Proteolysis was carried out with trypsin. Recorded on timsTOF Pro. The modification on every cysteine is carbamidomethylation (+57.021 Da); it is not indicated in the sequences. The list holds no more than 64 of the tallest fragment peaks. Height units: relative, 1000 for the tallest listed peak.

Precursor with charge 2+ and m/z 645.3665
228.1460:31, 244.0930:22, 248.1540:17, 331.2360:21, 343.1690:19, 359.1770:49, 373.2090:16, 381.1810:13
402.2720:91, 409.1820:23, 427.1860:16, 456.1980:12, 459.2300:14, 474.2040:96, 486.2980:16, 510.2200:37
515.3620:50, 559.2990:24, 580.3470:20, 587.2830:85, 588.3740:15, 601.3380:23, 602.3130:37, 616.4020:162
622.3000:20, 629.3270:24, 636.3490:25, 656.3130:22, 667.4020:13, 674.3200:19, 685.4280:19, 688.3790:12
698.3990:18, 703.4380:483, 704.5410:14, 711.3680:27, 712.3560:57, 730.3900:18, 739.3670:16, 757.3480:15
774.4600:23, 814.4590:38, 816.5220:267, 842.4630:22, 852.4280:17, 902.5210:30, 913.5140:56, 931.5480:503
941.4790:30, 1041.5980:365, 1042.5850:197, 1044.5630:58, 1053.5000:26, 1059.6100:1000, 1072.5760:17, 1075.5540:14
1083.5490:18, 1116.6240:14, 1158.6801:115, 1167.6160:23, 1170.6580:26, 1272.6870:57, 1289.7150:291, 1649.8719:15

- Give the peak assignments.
  internal QD at 244.09; y3 at 331.24; b3 at 359.18; internal STIA at 373.21; y4 at 402.27; b4-18 at 456.20; b4 at 474.20; y5 at 515.36; b5 at 587.28; y6 at 616.40; b6-18 at 656.31; b6 at 674.32; y7-18 at 685.43; y7 at 703.44; y8 at 816.52; y9 at 931.55; b9-18 at 941.48; y10-18 at 1041.60; y10-17 at 1042.59; y10 at 1059.61; b10 at 1072.58; y11 at 1158.68; prec at 1289.72

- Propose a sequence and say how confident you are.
  MVQDLSTIAIAK
Confidence: very strong

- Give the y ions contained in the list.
  y3, y4, y5, y6, y7, y8, y9, y10 and y11.

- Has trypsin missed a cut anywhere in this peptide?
  None present.